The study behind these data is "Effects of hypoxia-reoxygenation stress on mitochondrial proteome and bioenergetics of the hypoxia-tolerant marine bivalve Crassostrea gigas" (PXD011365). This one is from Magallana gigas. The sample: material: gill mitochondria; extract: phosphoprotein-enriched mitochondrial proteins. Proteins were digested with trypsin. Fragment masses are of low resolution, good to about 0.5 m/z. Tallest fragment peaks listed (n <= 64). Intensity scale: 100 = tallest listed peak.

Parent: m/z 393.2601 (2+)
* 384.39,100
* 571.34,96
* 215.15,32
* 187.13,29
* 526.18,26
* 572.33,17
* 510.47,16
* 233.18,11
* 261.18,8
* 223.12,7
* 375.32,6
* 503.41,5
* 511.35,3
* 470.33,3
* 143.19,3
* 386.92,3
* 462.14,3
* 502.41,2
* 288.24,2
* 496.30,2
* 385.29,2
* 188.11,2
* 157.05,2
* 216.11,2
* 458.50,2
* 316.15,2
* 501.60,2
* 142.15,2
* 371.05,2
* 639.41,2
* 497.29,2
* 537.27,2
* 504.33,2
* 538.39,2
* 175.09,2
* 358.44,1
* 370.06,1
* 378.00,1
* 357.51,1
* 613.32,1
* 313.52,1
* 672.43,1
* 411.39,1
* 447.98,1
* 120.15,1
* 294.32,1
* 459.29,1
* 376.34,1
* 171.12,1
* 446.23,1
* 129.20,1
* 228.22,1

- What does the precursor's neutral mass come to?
  784.506 Da, which is the difference m/z − 1.00728 multiplied by 2.

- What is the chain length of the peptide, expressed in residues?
  It has 7 residues.

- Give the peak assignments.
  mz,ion
470.33,y4+
571.34,y5+
215.15,b2+
526.18,b5+
187.13,a2+
288.24,a3+
384.39,prec-H2O++
572.33,y5+ M+1

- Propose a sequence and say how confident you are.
  TLTLPLK [90%]

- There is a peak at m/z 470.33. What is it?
  The ion at m/z 470.33 is y4+, corresponding to the last 4 residues (LPLK), charge 1+.

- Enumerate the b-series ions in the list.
  b2 and b5.